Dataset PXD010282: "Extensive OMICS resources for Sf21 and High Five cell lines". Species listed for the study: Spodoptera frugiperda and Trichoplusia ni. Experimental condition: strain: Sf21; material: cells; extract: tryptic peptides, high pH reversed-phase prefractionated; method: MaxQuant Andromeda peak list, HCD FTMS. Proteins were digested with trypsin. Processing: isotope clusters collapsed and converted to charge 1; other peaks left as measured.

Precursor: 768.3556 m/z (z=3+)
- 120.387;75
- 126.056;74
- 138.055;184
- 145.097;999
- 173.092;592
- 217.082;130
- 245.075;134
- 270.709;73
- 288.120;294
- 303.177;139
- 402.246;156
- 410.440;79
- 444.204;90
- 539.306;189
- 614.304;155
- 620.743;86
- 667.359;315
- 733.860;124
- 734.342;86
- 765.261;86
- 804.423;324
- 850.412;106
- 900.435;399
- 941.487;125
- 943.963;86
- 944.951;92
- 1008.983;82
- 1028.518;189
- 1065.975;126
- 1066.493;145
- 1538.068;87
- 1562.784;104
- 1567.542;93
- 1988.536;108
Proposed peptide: TADESTNTQQAQSHHQHVGAR
Est. probability: 99%
Modifications: none
Elemental formula: C91H143N35O36
Monoisotopic mass: 2302.0435 Da
Precursor error: +0.6 ppm
Matched intensity: 73%
Cleavages seen: 12 of 20
Measured neutral mass: 2302.045 Da
Residues the ladder does not order: T1-A2, T6-Q10, A11-Q12, G19-R21
Peak identities:
- 145.097: a2+
- 173.092: b2+
- 217.082: int(ES)
- 245.075: int(DE)
- 288.120: b3+
- 303.177: y3+
- 402.246: y4+
- 539.306: y5+
- 614.304: y11++
- 667.359: y6+
- 733.860: y13-NH3++
- 804.423: y7+
- 900.435: y16++
- 941.487: y8+
- 943.963: y17++
- 1028.518: y9+
- 1065.975: y19++